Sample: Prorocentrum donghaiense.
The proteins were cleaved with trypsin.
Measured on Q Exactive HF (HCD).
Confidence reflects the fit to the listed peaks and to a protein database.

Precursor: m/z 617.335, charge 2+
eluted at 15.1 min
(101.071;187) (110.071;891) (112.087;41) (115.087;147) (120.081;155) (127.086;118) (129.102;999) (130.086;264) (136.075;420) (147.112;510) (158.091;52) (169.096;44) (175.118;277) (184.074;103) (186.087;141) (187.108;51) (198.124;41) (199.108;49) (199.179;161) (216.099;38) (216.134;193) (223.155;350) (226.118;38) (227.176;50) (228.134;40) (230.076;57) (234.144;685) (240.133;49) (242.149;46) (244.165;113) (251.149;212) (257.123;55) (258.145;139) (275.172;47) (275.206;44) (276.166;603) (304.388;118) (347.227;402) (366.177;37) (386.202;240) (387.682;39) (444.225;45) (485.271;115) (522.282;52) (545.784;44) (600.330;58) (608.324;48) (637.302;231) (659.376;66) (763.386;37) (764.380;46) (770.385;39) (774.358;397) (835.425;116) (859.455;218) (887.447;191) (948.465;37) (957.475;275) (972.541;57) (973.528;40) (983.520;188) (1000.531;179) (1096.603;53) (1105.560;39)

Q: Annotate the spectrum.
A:
y1-H2O: 129.102
imm(H): 110.071
y2: 234.144
y1: 147.112
y3: 347.227
b6: 774.358
a2: 223.155
y1-NH3: 130.086
b5: 637.302
a7: 859.455
b2: 251.149
y2-H2O: 216.134
b7: 887.447
y8: 983.520
b8: 1000.531
internal-II-CO: 199.179
y9: 1096.603
b4: 522.282
internal-II: 227.176
p-H2O²⁺: 608.324
b7²⁺: 444.225
imm(R-NH3): 112.087
b6²⁺: 387.682
b3: 366.177

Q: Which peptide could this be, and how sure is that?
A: HIDRDHIISK
Match probability: 0.99